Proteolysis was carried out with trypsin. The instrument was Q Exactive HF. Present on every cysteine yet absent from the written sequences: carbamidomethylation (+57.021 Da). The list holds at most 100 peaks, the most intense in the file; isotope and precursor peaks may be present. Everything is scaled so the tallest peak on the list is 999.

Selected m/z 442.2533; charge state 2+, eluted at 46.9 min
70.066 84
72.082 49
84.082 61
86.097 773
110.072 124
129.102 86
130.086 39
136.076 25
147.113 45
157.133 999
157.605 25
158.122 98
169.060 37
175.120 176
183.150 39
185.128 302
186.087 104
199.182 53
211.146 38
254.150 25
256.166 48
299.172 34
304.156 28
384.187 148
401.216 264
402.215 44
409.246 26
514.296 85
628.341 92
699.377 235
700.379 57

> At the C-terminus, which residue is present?
R (arginine).

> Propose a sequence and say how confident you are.
* AIANLPER	very high

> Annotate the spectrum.
70.066 (immonium P), 86.097 (immonium L/I), 157.133 (a2), 175.120 (y1), 183.150 (internal LP-CO), 185.128 (b2), 186.087 (internal AN), 211.146 (internal LP), 256.166 (b3), 299.172 (internal IAN), 304.156 (y2), 384.187 (y3-NH3), 401.216 (y3), 514.296 (y4), 628.341 (y5), 699.377 (y6), 700.379 (y6 isotope)

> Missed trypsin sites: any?
No.

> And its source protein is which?
Cps2I (cps2I, Q9ZII0, Streptococcus pneumoniae), residues 226 to 233.